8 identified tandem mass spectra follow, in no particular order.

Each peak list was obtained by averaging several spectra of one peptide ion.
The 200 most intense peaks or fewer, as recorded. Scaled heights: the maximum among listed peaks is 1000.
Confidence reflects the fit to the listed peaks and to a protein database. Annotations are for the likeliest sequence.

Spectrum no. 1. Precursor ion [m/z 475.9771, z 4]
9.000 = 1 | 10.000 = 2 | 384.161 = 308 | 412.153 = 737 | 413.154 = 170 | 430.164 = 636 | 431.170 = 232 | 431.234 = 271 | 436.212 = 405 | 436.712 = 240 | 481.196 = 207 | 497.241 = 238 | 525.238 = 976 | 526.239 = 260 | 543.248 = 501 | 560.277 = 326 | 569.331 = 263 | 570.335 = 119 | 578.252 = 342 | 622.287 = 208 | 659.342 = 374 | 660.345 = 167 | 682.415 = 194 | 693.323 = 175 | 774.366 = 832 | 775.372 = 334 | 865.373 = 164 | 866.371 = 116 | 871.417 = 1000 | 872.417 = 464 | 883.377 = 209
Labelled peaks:
| m/z | ion |
|---|---|
| 431.234 | y3 +HFK |
| 560.277 | y4 +E |
| 659.342 | y5 +V |
| 774.366 | y6 +D |
| 871.417 | y7 +P |
| 436.212 | y7++ |
| 430.164 | b3 +EYH |
| 543.248 | b4 +L |
| 883.377 | b8 |
| 412.153 | b3-H2O |
| 525.238 | b4-H2O |
| 622.287 | b5-H2O |
| 693.323 | b6-H2O |
| 865.373 | b8-H2O |
| 481.196 | internal-DVEH |
| 578.252 | internal-PDVEH |
| 413.154 | b3-H2O M+1 |
| 431.170 | b3 M+1 |
| 436.712 | y7++ M+1 |
| 526.239 | b4-H2O M+1 |
| 660.345 | y5 M+1 |
| 775.372 | y6 M+1 |
| 866.371 | b8-H2O M+1 |
| 872.417 | y7 M+1 |
Possible peptides:
#1 EYHLPAGDFPDVEHFK (near certain)
Calculated mass: 1899.8792 Da
Intensity explained: 89%
Backbone bonds with an ion: 8 of 15
Order not fixed by the main ion series: E1-H3, P5-D8, H14-K16

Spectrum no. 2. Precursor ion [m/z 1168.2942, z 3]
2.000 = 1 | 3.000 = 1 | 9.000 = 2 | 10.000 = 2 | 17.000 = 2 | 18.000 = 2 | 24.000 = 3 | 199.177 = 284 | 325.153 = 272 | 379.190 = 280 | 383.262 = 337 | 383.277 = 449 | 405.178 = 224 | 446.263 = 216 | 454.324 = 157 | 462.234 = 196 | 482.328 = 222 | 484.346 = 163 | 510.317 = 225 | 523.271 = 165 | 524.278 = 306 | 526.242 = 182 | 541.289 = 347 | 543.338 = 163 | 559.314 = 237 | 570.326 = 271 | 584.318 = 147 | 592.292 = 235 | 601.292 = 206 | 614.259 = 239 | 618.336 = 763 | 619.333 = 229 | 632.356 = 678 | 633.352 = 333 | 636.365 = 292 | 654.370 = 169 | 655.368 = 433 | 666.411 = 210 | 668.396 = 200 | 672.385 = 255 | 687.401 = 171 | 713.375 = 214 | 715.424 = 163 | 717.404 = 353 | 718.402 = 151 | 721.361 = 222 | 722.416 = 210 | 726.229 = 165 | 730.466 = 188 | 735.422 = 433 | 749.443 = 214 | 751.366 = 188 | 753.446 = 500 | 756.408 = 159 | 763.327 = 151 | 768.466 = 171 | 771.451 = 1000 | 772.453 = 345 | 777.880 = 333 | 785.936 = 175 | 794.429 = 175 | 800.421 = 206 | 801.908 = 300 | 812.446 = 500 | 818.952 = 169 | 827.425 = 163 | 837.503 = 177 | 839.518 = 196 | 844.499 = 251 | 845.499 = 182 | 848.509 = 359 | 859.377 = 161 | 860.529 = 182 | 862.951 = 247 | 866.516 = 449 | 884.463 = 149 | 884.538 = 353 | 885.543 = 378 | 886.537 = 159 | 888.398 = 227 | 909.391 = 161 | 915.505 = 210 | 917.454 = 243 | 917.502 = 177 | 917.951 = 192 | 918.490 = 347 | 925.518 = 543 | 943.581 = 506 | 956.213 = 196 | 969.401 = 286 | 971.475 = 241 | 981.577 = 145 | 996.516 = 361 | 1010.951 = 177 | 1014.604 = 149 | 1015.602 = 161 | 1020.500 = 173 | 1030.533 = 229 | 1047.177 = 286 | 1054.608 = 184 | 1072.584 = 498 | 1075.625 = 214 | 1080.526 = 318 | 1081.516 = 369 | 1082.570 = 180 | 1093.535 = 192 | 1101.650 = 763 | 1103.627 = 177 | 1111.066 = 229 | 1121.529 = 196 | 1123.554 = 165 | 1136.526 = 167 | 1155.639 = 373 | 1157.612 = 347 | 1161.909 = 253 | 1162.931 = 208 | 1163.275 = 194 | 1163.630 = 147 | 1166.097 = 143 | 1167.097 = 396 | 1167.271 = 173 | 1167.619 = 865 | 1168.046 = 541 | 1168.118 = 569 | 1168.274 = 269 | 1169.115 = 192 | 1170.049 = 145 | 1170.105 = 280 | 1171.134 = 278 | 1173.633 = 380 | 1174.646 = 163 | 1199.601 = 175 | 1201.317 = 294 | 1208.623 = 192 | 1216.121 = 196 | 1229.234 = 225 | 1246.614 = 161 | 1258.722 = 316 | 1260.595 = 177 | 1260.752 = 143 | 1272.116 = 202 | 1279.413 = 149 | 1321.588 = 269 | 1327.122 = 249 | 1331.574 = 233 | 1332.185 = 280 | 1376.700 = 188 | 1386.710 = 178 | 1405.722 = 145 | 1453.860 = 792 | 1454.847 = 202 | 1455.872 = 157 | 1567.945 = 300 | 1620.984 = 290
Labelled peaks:
| m/z | ion |
|---|---|
| 632.356 | y6 |
| 844.499 | y8 +LV |
| 943.581 | y9 +V |
| 1014.604 | y10 +A |
| 1101.650 | y11 +S |
| 785.936 | y16++ |
| 1216.121 | y24++ |
| 383.262 | b4 |
| 482.328 | b5 +V |
| 668.396 | b7 +GE |
| 812.446 | b9 +SG |
| 925.518 | b10 +L |
| 1072.584 | b11 +F |
| 1173.633 | b12 +T |
| 713.375 | y15-NH3++ |
| 794.429 | b9-H2O |
| 1054.608 | b11-H2O |
| 1155.639 | b12-H2O |
| 1168.274 | p+++ |
| 462.234 | internal-AYVQ |
| 633.352 | y6 M+1 |
| 845.499 | y8 M+1 |
| 1015.602 | y10 M+1 |
| 1174.646 | b12 M+1 |
Possible peptides:
#1 GILVVGESGLFTPDDVAYVQNAGVSAVLVGESLVK (very likely)
Calculated mass: 3501.8607 Da
Intensity explained: 19%
Backbone bonds with an ion: 13 of 34
Order not fixed by the main ion series: G1-V4, G6-E7, S8-G9, P13-V19, Q20-V24, L28-V29, G30-K35

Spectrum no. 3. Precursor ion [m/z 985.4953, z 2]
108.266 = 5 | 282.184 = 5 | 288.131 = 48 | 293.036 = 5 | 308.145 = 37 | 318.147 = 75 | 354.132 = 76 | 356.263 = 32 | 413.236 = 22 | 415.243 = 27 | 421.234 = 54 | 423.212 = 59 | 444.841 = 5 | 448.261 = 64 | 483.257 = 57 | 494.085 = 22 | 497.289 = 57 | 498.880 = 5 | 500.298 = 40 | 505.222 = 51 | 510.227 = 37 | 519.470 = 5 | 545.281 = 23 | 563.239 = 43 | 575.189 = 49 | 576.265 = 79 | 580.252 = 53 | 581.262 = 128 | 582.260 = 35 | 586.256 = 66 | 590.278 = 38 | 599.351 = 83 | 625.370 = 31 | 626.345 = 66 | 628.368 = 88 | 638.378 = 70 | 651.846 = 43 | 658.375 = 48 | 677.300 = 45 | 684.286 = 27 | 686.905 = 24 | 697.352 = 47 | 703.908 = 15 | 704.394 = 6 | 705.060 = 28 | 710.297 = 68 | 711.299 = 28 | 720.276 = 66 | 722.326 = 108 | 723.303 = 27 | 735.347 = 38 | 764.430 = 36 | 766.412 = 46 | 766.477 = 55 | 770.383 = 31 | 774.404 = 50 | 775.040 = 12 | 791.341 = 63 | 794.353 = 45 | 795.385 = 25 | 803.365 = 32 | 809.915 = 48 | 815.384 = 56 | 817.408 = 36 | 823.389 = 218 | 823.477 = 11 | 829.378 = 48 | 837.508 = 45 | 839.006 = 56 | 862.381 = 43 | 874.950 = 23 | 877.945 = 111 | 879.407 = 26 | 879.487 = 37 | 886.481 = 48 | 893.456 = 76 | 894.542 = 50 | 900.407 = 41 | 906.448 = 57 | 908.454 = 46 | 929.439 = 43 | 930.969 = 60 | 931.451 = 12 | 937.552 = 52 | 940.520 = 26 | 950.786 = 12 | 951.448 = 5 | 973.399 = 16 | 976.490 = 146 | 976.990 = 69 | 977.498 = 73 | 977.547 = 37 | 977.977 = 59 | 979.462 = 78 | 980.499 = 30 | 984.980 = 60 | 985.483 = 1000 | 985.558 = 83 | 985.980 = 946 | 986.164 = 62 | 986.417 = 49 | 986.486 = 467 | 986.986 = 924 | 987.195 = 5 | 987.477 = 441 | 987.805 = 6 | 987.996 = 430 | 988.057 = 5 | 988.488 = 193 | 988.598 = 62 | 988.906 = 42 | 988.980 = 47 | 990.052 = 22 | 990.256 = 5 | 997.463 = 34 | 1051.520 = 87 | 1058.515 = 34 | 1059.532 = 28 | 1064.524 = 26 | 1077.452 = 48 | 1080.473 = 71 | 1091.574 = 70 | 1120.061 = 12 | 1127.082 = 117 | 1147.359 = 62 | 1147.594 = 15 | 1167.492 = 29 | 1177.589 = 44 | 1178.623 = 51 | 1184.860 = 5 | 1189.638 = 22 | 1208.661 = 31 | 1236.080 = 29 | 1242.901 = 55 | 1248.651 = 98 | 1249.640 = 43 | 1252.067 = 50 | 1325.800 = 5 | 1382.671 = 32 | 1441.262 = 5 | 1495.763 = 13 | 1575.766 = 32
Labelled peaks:
| m/z | ion |
|---|---|
| 580.252 | y4 |
| 722.326 | y6 +AA |
| 906.448 | y8 +LA |
| 1147.594 | y11 +GAI |
| 354.132 | b3 +ESH |
| 510.227 | b5 +GV |
| 581.262 | b6 +A |
| 710.297 | b7 +E |
| 823.389 | b8 +L |
| 951.448 | b10 +GA |
| 1064.524 | b11 +I |
| 1177.589 | b12 +L |
| 1248.651 | b13 +A |
| 862.381 | b9-H2O |
| 795.385 | a8 |
| 976.490 | p-H2O++ |
| 985.483 | p++ |
| 413.236 | internal-VAEL |
| 582.260 | b6 M+1 |
| 711.299 | b7 M+1 |
| 976.990 | p-H2O++ M+1 |
| 977.498 | p-H2O++ M+2 |
| 985.980 | p++ M+1 |
| 986.486 | p++ M+2 |
| 986.986 | p++ M+3 |
| 1249.640 | b13 M+1 |
Possible peptides:
#1 ESHGVAELGAILAAAC[+57.0215]IC[+57.0215]K (near certain)
Calculated mass: 1968.9761 Da
Intensity explained: 46%
Backbone bonds with an ion: 10 of 18
Order not fixed by the main ion series: E1-H3, G4-V5, G9-A10, C16-K19

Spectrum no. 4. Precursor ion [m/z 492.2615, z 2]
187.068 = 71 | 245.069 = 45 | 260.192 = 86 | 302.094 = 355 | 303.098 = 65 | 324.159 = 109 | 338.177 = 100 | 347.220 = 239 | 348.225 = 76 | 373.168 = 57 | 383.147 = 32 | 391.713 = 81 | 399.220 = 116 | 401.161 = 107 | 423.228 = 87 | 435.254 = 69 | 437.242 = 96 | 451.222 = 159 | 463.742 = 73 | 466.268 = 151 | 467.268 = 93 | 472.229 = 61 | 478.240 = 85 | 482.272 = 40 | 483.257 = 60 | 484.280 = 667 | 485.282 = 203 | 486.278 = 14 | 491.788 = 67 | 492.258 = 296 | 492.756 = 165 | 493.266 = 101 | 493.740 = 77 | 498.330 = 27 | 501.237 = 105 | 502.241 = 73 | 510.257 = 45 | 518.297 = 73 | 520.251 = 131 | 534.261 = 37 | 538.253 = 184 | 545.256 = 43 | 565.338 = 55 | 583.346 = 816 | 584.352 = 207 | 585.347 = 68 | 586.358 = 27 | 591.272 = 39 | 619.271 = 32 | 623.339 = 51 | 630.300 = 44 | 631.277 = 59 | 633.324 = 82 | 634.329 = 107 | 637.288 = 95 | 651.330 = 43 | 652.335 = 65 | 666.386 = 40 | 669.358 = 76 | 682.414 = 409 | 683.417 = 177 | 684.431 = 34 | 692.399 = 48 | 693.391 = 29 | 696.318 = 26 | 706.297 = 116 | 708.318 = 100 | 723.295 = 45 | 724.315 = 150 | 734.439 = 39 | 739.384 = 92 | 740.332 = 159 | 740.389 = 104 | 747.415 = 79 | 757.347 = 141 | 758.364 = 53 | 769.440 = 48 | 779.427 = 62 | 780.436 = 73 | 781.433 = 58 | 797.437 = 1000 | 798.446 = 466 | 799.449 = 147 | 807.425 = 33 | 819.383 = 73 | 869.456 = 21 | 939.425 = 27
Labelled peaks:
| m/z | ion |
|---|---|
| 260.192 | y2 +LK |
| 347.220 | y3 +S |
| 484.280 | y4 +H |
| 583.346 | y5 +V |
| 682.414 | y6 +V |
| 797.437 | y7 +D |
| 399.220 | y7++ |
| 463.742 | y8++ +E |
| 187.068 | b2 +GE |
| 302.094 | b3 +D |
| 401.161 | b4 +V |
| 637.288 | b6 +VH |
| 724.315 | b7 +S |
| 466.268 | y4-H2O |
| 565.338 | y5-H2O |
| 779.427 | y7-H2O |
| 383.147 | b4-H2O |
| 619.271 | b6-H2O |
| 706.297 | b7-H2O |
| 819.383 | b8-H2O |
| 373.168 | a4 |
| 696.318 | a7 |
| 492.258 | p++ |
| 245.069 | internal-ED |
| 324.159 | internal-VHS |
| 338.177 | internal-HSL |
| 423.228 | internal-VVHS |
| 437.242 | internal-VHSL |
| 451.222 | internal-DVVH |
| 303.098 | b3 M+1 |
| 348.225 | y3 M+1 |
| 467.268 | y4-H2O M+1 |
| 485.282 | y4 M+1 |
| 486.278 | y4 M+2 |
| 492.756 | p++ M+1 |
| 493.266 | p++ M+2 |
| 584.352 | y5 M+1 |
| 585.347 | y5 M+2 |
| 586.358 | y5 M+3 |
| 683.417 | y6 M+1 |
| 684.431 | y6 M+2 |
| 798.446 | y7 M+1 |
| 799.449 | y7 M+2 |
Possible peptides:
#1 GEDVVHSLK (near certain)
Calculated mass: 982.5084 Da
Intensity explained: 71%
Backbone bonds with an ion: 7 of 8
Order not fixed by the main ion series: L8-K9

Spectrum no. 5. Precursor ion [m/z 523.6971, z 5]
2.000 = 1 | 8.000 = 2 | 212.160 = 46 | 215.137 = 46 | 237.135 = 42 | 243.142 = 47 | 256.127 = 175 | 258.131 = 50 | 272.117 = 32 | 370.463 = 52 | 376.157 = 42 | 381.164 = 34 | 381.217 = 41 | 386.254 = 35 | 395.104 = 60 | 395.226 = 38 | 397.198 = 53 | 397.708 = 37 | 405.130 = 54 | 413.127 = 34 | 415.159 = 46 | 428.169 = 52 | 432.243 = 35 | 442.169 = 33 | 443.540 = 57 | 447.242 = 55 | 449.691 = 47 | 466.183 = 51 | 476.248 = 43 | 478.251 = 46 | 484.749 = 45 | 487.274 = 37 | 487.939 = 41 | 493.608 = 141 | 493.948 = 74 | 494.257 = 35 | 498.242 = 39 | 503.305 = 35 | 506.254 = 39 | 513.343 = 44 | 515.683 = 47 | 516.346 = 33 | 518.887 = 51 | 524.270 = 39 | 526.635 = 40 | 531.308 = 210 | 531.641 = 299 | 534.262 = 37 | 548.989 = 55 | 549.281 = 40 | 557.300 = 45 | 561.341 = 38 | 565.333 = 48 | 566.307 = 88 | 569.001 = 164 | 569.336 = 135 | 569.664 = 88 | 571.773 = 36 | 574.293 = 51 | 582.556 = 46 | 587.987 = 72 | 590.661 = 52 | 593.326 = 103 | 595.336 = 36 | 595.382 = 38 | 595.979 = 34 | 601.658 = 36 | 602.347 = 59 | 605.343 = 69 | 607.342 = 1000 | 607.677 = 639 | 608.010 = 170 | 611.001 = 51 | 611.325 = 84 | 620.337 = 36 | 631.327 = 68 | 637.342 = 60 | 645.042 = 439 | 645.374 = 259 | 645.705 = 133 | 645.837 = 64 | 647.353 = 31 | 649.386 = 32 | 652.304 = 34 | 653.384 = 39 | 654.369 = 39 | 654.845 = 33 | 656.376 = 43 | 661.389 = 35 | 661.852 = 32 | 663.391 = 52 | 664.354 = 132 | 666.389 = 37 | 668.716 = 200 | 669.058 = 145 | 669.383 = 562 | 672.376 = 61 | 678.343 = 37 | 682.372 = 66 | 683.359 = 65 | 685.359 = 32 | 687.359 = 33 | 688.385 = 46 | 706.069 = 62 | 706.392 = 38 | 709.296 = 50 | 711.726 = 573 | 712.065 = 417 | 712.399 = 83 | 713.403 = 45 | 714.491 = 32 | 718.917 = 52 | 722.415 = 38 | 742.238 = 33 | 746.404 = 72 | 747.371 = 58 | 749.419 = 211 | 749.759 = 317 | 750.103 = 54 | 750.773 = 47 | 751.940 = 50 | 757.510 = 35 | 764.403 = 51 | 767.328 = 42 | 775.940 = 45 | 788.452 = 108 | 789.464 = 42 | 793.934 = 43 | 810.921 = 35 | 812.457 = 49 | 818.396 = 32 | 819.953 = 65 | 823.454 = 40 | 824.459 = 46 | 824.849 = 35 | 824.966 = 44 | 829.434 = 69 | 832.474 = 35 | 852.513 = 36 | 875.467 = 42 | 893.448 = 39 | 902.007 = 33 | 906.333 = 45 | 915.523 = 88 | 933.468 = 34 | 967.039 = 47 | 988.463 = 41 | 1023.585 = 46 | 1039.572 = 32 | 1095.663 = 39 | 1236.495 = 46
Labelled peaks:
| m/z | ion |
|---|---|
| 513.343 | y4 |
| 812.457 | y7 +PSD |
| 493.608 | y12+++ |
| 531.308 | y13+++ +I |
| 569.001 | y14+++ +L |
| 607.342 | y15+++ +D |
| 967.039 | y16++ +L |
| 645.042 | y16+++ |
| 668.716 | y17+++ +A |
| 711.726 | y18+++ +E |
| 749.419 | y19+++ +L |
| 256.127 | b3 +GPT |
| 611.325 | b6 +LLE |
| 682.372 | b7 +A |
| 1023.585 | b10 +LDL |
| 902.007 | b16++ |
| 601.658 | b16+++ |
| 561.341 | y9-NH3++ |
| 593.326 | b6-H2O |
| 664.354 | b7-H2O |
| 654.369 | p++++ |
| 215.137 | internal-TL |
| 493.948 | y12+++ M+1 |
| 531.641 | y13+++ M+1 |
| 569.336 | y14+++ M+1 |
| 569.664 | y14+++ M+2 |
| 607.677 | y15+++ M+1 |
| 608.010 | y15+++ M+2 |
| 645.374 | y16+++ M+1 |
| 645.705 | y16+++ M+2 |
| 669.058 | y17+++ M+1 |
| 712.065 | y18+++ M+1 |
| 712.399 | y18+++ M+2 |
| 749.759 | y19+++ M+1 |
| 750.103 | y19+++ M+2 |
Possible peptides:
#1 GPTLLEALDLINEPK[+42.0106]RPSDKPLR (very likely)
Calculated mass: 2613.4490 Da
Intensity explained: 54%
Backbone bonds with an ion: 11 of 22
Order not fixed by the main ion series: G1-T3, N12-R16, P17-D19, K20-R23

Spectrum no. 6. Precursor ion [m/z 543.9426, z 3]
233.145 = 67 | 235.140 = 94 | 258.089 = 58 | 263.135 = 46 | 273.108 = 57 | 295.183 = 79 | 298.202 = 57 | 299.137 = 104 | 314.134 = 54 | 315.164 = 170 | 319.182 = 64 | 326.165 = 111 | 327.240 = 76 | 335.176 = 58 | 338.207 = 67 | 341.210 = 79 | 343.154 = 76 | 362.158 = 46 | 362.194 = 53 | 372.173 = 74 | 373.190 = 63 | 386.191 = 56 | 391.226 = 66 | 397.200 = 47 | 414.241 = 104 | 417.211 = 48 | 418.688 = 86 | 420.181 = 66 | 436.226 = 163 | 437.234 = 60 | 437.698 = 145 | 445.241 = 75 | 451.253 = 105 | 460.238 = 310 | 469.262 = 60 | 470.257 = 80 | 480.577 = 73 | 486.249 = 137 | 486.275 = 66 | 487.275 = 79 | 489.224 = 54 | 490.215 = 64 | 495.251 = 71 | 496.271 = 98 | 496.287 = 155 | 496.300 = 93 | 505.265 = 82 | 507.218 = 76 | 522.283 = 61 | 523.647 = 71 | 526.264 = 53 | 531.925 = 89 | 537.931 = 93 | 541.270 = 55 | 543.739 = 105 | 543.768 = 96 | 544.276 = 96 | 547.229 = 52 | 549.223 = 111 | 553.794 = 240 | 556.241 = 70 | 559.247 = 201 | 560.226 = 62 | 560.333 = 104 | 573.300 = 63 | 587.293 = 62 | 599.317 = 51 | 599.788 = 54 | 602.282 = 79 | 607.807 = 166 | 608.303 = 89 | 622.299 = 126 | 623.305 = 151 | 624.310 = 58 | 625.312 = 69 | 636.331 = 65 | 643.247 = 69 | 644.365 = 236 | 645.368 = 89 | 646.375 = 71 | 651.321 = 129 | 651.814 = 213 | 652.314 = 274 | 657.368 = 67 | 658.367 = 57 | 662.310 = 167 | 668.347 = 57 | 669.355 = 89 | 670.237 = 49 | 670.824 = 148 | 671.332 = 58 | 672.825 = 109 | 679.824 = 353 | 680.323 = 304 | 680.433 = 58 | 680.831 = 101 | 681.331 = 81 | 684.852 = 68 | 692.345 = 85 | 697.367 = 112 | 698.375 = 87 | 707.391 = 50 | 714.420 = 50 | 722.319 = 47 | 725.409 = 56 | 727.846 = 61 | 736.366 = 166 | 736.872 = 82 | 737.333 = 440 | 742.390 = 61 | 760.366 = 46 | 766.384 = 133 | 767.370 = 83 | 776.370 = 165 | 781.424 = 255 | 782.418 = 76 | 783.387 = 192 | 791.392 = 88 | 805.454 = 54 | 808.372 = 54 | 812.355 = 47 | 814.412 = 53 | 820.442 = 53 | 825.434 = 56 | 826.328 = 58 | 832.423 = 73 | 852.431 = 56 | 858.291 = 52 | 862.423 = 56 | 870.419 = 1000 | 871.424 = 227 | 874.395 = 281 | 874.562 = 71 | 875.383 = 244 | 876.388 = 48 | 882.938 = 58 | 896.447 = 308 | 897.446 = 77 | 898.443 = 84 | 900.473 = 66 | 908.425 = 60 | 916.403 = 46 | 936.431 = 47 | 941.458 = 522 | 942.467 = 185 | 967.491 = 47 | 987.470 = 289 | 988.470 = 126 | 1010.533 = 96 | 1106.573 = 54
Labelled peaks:
| m/z | ion |
|---|---|
| 436.226 | y4 |
| 622.299 | y5 +W |
| 737.333 | y6 +D |
| 874.395 | y7 +H |
| 437.698 | y7++ |
| 987.470 | y8 +L |
| 607.807 | y10++ +QV |
| 651.321 | y11++ +S |
| 679.824 | y12++ +G |
| 736.366 | y13++ +L |
| 670.824 | y12-H2O++ |
| 727.846 | y13-NH3++ |
| 526.264 | b6-H2O |
| 625.312 | b7-H2O |
| 537.931 | p-H2O+++ |
| 315.164 | internal-SQV |
| 341.210 | internal-QVL |
| 437.234 | y4 M+1 |
| 608.303 | y10++ M+1 |
| 671.332 | y12-H2O++ M+1 |
| 680.323 | y12++ M+1 |
| 680.831 | y12++ M+2 |
| 681.331 | y12++ M+3 |
| 736.872 | y13++ M+1 |
| 988.470 | y8 M+1 |
Possible peptides:
#1 GTLGSQVLHDWGFGR (near certain)
Calculated mass: 1628.8059 Da
Intensity explained: 23%
Backbone bonds with an ion: 9 of 14
Order not fixed by the main ion series: G1-T2, Q6-V7, G12-R15

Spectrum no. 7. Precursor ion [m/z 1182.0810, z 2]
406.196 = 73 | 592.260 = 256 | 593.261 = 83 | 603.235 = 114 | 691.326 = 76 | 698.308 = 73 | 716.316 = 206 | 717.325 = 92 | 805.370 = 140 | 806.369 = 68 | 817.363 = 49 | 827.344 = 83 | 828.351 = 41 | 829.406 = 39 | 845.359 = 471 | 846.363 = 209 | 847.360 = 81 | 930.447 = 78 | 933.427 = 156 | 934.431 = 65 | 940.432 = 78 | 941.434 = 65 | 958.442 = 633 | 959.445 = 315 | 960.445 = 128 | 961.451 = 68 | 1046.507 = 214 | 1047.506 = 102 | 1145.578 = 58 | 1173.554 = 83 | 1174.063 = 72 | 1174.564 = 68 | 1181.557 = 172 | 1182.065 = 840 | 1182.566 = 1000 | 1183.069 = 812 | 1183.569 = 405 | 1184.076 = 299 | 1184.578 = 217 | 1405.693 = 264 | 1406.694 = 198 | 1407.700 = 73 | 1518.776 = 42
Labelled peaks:
| m/z | ion |
|---|---|
| 406.196 | y4 |
| 592.260 | y6 +GE |
| 691.326 | y7 +V |
| 805.370 | y8 +N |
| 933.427 | y9 +Q |
| 1046.507 | y10 +L |
| 1145.578 | y11 +V |
| 1405.693 | y13 +PY |
| 1518.776 | y14 +L |
| 603.235 | b5 |
| 716.316 | b6 +L |
| 845.359 | b7 +E |
| 958.442 | b8 +L |
| 698.308 | b6-H2O |
| 827.344 | b7-H2O |
| 940.432 | b8-H2O |
| 817.363 | a7 |
| 930.447 | a8 |
| 1173.554 | p-NH3++ |
| 1182.065 | p++ |
| 593.261 | y6 M+1 |
| 717.325 | b6 M+1 |
| 806.369 | y8 M+1 |
| 828.351 | b7-H2O M+1 |
| 846.363 | b7 M+1 |
| 847.360 | b7 M+2 |
| 934.431 | y9 M+1 |
| 941.434 | b8-H2O M+1 |
| 959.445 | b8 M+1 |
| 960.445 | b8 M+2 |
| 961.451 | b8 M+3 |
| 1047.506 | y10 M+1 |
| 1174.063 | p-NH3++ M+1 |
| 1174.564 | p-NH3++ M+2 |
| 1182.566 | p++ M+1 |
| 1183.069 | p++ M+2 |
| 1183.569 | p++ M+3 |
| 1406.694 | y13 M+1 |
| 1407.700 | y13 M+2 |
Possible peptides:
#1 EALC[+57.0215]ELELPYVLQNVGEGSSR (near certain)
Calculated mass: 2362.1475 Da
Intensity explained: 92%
Backbone bonds with an ion: 11 of 20
Order not fixed by the main ion series: E1-E5, P9-Y10, G16-E17, G18-R21

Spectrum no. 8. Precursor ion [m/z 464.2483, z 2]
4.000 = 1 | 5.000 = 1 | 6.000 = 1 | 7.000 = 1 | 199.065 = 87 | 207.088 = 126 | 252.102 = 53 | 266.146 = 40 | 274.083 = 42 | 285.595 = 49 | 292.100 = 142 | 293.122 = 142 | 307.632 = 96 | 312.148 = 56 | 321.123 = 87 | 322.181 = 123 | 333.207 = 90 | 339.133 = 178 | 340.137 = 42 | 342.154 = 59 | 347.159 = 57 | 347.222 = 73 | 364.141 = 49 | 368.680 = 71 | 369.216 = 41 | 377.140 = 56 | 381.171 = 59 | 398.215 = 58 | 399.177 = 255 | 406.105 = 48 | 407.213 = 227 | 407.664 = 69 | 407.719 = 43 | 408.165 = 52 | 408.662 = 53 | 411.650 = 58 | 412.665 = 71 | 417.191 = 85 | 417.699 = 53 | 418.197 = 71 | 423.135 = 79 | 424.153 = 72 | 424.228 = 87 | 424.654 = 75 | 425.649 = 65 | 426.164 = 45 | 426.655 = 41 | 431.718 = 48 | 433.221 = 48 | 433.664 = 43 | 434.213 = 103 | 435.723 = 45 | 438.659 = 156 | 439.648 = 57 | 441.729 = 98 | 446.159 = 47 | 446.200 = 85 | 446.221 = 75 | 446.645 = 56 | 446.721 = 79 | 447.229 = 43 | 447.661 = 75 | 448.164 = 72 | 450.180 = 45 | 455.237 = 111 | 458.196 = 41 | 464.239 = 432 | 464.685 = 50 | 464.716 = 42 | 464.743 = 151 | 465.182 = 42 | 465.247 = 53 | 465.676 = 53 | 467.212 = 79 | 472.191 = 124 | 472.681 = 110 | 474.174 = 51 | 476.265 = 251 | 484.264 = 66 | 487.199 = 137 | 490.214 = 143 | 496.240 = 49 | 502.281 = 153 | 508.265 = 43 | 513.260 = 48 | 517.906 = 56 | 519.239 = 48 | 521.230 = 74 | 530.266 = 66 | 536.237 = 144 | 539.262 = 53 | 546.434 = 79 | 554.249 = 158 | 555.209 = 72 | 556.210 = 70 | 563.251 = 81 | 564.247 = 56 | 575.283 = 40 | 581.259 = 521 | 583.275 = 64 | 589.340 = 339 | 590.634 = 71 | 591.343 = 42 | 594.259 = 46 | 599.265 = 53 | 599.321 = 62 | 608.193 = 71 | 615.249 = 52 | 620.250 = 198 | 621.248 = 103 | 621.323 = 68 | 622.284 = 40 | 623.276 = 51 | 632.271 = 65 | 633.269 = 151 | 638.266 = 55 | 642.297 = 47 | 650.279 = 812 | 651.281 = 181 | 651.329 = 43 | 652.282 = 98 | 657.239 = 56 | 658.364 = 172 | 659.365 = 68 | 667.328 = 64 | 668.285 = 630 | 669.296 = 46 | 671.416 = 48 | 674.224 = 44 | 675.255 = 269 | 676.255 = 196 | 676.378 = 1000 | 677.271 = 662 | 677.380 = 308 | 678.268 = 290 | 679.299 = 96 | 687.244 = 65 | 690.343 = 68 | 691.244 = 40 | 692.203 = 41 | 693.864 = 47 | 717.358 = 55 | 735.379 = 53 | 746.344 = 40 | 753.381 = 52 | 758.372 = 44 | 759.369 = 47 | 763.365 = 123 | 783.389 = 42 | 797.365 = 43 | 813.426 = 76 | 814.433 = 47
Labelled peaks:
| m/z | ion |
|---|---|
| 347.222 | y3 +SIK |
| 476.265 | y4 +E |
| 589.340 | y5 +L |
| 676.378 | y6 +S |
| 813.426 | y7 +H |
| 407.213 | y7++ |
| 435.723 | y8++ +G |
| 252.102 | b3 +GGH |
| 339.133 | b4 +S |
| 581.259 | b6 +LE |
| 668.285 | b7 +S |
| 658.364 | y6-H2O |
| 398.215 | y7-H2O++ |
| 321.123 | b4-H2O |
| 434.213 | b5-H2O |
| 563.251 | b6-H2O |
| 650.279 | b7-H2O |
| 763.365 | b8-H2O |
| 455.237 | p-H2O++ |
| 464.239 | p++ |
| 417.191 | internal-SLES |
| 467.212 | internal-HSLE |
| 340.137 | b4 M+1 |
| 407.719 | y7++ M+1 |
| 464.743 | p++ M+1 |
| 465.247 | p++ M+2 |
| 564.247 | b6-H2O M+1 |
| 651.281 | b7-H2O M+1 |
| 652.282 | b7-H2O M+2 |
| 659.365 | y6-H2O M+1 |
| 669.296 | b7 M+1 |
| 677.380 | y6 M+1 |
| 814.433 | y7 M+1 |
Possible peptides:
#1 GGHSLESIK (near certain)
Calculated mass: 926.4821 Da
Intensity explained: 42%
Backbone bonds with an ion: 7 of 8
Order not fixed by the main ion series: I8-K9

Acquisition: Sample origin: Zea mays. Fragmentation type: CID.